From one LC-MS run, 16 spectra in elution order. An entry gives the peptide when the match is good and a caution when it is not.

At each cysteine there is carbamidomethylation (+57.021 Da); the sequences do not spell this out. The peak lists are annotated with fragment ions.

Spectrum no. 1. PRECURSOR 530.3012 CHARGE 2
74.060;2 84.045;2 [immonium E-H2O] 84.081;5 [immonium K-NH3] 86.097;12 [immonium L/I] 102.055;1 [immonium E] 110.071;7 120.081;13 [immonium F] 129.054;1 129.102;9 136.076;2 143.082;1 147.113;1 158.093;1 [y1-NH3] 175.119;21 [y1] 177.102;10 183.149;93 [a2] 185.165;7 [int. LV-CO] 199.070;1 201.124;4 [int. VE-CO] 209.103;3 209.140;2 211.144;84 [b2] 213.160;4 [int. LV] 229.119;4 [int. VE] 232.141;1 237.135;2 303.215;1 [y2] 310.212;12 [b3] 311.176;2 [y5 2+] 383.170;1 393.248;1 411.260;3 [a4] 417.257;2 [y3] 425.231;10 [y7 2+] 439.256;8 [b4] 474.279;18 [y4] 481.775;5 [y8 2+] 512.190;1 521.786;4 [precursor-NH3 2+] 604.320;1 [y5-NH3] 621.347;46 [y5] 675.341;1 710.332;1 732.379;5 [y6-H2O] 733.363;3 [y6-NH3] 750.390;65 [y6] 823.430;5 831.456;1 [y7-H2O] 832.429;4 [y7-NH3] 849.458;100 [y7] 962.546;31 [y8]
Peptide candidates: {"PLVEFGNKR": "high"}

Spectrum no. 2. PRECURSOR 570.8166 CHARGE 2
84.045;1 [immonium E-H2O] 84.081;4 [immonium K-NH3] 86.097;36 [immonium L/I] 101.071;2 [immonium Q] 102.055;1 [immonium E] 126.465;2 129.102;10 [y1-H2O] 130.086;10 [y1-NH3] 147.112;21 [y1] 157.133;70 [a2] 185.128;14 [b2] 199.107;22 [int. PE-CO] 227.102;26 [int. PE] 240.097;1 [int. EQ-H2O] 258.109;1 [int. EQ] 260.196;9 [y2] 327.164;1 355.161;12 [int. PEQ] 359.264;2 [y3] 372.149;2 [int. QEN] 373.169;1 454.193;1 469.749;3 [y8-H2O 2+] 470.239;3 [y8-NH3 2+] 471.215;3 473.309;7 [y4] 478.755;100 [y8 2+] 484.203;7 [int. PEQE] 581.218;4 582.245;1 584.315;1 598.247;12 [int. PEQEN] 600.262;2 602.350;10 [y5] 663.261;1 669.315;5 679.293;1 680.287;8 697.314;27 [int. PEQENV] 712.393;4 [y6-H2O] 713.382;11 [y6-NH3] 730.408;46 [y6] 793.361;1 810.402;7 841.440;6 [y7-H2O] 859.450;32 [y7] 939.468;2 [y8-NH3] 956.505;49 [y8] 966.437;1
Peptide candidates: {"AIPEQENVIK": "high"}

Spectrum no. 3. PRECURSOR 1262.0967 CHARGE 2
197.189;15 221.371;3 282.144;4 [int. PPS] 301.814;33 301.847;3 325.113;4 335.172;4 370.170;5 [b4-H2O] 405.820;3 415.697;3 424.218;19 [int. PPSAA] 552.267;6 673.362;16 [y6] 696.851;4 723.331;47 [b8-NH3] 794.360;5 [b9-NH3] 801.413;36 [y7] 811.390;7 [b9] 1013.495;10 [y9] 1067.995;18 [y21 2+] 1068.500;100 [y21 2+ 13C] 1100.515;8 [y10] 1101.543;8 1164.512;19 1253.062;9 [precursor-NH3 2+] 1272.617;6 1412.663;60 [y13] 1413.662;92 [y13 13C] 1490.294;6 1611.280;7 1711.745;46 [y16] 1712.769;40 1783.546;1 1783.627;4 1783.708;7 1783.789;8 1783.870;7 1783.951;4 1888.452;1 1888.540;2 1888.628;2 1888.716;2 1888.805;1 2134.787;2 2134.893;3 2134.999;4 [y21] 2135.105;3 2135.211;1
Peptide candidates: {"QTSAPPSAAPSDPQSSPDQPTQATR via the M+1 peak": "medium", "QTSAPPSAAPSDPQ(deam)SSPDQPTQATR": "very low"}

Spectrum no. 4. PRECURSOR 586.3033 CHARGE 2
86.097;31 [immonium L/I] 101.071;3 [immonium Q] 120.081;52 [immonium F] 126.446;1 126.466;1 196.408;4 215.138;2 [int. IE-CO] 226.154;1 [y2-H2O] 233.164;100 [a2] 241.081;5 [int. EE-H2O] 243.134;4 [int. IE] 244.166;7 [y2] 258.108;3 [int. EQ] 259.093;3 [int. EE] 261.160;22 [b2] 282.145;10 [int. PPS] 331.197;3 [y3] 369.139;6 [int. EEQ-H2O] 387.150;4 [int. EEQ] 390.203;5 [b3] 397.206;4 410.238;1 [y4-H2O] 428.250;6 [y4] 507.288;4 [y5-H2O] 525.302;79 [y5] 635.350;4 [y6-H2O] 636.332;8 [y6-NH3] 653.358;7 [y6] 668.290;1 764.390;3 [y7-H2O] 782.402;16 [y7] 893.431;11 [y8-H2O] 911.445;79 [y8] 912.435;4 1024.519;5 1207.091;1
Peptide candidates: {"FIEEQPPSPK": "high"}

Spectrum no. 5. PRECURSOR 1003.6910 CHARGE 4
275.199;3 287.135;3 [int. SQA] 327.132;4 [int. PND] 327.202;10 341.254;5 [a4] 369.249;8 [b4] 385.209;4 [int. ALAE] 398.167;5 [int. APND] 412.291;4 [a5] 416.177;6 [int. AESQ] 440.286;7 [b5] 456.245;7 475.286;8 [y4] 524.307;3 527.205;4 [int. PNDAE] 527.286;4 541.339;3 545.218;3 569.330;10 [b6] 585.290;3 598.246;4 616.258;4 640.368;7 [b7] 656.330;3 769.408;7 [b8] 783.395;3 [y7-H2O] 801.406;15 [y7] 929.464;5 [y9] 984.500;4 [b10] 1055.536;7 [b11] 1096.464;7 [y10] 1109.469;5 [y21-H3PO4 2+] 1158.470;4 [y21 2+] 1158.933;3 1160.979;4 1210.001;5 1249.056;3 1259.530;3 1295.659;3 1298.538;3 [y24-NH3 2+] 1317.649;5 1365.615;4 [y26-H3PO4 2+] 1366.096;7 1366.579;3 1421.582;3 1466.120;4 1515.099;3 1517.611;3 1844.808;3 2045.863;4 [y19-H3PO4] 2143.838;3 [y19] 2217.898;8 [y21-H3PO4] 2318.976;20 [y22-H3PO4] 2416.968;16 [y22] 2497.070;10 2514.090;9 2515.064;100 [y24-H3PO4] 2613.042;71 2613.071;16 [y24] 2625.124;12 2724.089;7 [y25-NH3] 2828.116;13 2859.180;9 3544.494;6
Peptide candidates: {"ALALAEAESQAESQPVTGDEAAHEEHEDS(ph)GAPNDAEKK": "fairly high"}

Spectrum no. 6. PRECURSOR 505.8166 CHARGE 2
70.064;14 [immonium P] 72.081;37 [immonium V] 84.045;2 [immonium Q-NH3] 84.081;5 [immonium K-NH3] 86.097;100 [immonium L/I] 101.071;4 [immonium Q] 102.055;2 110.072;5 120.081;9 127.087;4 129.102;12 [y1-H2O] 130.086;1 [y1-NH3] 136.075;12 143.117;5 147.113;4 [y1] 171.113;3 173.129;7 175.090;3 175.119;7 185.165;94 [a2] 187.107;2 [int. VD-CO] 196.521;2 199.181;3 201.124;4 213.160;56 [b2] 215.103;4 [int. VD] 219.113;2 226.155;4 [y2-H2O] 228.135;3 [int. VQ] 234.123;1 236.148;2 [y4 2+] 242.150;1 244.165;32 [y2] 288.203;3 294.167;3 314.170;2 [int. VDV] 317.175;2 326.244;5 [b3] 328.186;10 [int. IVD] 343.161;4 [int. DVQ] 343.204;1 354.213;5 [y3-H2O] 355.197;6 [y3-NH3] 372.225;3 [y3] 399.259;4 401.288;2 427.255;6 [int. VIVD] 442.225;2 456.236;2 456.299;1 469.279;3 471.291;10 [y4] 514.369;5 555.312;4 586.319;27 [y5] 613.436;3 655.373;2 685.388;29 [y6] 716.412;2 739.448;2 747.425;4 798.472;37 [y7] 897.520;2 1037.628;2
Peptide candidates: {"LVIVDVQPK": "high"}

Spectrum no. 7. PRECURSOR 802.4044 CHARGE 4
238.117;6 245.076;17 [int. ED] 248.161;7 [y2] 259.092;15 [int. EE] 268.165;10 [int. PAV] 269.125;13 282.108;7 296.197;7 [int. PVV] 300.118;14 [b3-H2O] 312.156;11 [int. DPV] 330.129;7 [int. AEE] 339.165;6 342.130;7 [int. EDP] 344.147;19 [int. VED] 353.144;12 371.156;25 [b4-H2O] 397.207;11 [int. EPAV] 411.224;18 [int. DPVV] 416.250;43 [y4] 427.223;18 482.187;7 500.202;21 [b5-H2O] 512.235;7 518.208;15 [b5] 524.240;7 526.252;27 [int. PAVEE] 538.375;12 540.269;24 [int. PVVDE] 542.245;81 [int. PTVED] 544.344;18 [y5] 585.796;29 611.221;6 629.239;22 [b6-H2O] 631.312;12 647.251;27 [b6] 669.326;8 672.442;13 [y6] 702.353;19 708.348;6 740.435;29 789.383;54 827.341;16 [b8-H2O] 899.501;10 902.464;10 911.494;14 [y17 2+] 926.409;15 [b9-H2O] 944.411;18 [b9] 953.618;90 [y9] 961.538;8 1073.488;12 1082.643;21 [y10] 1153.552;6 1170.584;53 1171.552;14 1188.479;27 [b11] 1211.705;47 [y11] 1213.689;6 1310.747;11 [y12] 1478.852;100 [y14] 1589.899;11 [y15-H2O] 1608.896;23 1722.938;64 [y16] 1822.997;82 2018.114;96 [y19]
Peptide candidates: {"ESTAEEPTVEDPVVDEPAVEEPAIKKPATK via the M+1 peak": "high"}

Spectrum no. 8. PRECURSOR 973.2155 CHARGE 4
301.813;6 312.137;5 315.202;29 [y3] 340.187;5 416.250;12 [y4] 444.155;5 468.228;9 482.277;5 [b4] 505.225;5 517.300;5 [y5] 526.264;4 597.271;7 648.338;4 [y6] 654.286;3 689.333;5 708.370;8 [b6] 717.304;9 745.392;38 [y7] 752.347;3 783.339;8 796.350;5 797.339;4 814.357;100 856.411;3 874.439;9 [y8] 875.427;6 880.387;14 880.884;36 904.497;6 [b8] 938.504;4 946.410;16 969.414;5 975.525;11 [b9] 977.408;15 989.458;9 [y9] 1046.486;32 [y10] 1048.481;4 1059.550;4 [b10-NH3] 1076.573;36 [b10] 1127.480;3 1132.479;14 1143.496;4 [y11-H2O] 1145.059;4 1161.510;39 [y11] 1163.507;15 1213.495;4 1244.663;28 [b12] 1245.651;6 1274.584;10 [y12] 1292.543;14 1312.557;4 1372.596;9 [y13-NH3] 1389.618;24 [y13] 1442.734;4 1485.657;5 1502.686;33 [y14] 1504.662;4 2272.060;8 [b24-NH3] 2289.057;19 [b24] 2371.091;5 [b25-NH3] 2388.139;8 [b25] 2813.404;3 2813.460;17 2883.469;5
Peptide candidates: {"KQPQPEPVATPAPTN(deam)GNSTSNGGGVIDLDGDEPMTTPAK": "low", "KQPQPEPVATPAPTNGNSTSN(deam)GGGVIDLDGDEPMTTPAK": "low", "KQPQPEPVATPAPTNGN(deam)STSNGGGVIDLDGDEPMTTPAK": "very low"}

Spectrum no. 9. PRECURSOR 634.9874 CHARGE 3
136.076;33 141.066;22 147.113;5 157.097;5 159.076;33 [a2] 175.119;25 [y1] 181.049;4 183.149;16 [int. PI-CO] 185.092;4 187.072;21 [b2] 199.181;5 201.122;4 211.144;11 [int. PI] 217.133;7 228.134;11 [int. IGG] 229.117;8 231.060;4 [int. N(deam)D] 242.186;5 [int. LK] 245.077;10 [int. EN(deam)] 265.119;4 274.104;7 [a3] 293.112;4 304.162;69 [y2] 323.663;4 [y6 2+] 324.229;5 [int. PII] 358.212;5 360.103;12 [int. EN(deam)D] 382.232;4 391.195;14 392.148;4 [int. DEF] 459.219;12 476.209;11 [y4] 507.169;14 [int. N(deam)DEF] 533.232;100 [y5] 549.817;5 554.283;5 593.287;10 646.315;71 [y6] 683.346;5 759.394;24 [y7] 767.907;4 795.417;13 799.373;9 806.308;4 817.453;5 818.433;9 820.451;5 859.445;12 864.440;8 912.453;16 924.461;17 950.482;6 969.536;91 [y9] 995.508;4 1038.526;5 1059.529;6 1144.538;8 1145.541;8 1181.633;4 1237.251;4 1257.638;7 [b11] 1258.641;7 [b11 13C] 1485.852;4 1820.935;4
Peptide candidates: {"GEN(deam)DEFLKPIIIGGDER": "fairly high"}

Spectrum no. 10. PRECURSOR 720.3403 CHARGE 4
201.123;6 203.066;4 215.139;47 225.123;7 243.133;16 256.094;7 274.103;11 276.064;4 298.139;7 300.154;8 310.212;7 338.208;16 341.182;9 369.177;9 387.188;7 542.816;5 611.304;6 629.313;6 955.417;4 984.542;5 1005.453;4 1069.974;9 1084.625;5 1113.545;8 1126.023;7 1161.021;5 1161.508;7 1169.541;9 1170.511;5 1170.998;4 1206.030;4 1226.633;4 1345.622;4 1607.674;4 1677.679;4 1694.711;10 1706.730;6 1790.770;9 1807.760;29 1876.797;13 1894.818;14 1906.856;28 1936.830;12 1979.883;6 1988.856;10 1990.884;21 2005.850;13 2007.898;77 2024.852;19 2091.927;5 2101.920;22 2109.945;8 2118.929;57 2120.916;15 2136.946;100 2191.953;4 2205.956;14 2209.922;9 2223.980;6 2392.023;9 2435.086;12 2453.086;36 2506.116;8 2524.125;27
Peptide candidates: unknown

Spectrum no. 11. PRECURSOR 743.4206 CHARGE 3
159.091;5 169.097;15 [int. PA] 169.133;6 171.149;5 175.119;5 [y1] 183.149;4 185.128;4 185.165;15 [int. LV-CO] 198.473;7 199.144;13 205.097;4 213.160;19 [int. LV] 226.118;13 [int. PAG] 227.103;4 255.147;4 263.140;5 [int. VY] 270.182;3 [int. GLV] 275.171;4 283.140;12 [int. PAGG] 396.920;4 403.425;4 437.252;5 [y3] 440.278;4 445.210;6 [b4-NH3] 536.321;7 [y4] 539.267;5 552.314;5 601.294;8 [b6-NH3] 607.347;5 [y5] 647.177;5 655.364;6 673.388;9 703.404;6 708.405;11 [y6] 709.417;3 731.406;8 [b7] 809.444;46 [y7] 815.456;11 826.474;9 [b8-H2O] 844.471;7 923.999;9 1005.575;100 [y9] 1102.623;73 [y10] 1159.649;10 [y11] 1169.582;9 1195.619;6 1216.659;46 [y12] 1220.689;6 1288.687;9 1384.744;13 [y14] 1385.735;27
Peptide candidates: {"QYGLVGILPAGGPPVTTAVYVR": "high"}

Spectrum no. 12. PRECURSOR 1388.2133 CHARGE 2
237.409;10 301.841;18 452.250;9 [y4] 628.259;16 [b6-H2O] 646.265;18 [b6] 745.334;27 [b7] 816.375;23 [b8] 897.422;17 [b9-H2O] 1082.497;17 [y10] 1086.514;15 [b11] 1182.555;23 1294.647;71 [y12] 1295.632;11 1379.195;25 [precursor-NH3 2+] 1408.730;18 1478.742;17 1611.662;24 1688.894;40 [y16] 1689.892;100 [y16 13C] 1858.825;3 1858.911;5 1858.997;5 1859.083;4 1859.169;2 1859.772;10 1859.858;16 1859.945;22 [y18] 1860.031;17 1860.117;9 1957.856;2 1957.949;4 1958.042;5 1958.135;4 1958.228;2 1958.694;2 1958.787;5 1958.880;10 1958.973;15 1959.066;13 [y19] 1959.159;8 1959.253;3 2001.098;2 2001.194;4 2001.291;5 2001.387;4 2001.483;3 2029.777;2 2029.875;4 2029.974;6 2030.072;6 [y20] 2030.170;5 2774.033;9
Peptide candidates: {"ESGEKDVAVGNPIAILVEEGTDVSAFK via the M+1 peak": "fairly high"}

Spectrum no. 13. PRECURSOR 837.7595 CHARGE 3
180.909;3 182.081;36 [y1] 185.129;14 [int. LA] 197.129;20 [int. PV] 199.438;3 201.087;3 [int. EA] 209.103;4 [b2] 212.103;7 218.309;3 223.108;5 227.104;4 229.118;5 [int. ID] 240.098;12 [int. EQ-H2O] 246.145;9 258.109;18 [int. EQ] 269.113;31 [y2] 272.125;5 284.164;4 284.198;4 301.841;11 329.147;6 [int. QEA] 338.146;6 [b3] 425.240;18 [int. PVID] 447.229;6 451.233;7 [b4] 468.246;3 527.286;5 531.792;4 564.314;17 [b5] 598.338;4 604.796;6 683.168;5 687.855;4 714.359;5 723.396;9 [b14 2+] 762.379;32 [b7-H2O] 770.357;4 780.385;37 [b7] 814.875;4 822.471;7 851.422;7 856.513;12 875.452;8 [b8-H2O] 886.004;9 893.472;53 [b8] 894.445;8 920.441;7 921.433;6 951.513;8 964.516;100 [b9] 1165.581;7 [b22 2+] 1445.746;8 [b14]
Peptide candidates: {"AHEILSELAPVIDGLQVEQEASY": "fairly high"}

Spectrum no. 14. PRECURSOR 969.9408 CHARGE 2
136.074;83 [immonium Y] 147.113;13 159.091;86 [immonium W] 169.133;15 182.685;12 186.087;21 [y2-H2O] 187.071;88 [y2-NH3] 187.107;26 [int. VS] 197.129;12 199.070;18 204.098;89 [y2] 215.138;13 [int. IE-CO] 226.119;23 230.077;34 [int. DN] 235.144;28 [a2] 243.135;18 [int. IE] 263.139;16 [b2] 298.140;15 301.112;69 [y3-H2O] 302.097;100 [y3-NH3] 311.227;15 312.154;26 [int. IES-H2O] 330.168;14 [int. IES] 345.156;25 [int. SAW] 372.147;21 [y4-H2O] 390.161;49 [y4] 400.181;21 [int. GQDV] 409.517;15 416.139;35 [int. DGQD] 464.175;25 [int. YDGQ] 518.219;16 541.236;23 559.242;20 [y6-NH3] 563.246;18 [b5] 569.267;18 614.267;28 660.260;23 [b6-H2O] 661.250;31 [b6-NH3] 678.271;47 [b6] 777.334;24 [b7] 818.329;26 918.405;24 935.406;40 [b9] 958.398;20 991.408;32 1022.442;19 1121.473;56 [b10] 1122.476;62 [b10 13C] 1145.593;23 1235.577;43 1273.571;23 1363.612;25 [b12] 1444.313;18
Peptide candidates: {"VYDGQDVSAWIESVADNA": "high"}

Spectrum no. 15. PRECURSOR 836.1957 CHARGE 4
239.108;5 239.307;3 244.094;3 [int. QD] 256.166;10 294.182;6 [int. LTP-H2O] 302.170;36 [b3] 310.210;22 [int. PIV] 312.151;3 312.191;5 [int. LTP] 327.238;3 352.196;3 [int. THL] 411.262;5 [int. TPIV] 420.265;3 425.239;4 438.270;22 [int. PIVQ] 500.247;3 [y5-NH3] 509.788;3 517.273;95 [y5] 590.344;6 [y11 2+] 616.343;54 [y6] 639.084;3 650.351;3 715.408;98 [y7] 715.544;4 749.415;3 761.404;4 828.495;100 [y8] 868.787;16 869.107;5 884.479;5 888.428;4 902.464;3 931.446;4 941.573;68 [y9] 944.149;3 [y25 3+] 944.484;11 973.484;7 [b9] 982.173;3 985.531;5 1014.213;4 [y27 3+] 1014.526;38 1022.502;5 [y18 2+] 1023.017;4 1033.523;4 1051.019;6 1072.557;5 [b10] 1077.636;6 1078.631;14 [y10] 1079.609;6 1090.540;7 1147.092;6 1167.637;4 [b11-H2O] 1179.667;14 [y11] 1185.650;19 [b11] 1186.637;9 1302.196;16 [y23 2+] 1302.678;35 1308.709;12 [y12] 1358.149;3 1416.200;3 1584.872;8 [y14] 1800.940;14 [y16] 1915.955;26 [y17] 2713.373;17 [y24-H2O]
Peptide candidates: {"SLTPIVQPDVLIQDSEYLETHLIVVPSSAR and a sodium ion in place of a proton (+21.982 Da), position not fixed by the fragments": "fairly high"}

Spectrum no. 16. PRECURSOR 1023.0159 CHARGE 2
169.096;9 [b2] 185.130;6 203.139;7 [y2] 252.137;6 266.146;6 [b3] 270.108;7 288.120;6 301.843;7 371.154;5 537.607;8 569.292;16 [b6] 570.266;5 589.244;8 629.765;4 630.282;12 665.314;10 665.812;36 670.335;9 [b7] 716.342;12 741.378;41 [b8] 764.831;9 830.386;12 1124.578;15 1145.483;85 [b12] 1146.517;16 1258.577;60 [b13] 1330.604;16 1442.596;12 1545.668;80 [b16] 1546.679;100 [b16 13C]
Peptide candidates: {"APPTTTTASSDDLATDILAAL": "fairly high"}

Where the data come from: In terms of species, the sample is from Sordaria macrospora. Sample details: strain: R19027 (wild type); genotype: wild type; genome: PRJNA391581; material: mycelium; time: 7 days; medium: BMM liquid medium; method: trypsin digestion, pH 8. The proteins were cleaved with trypsin.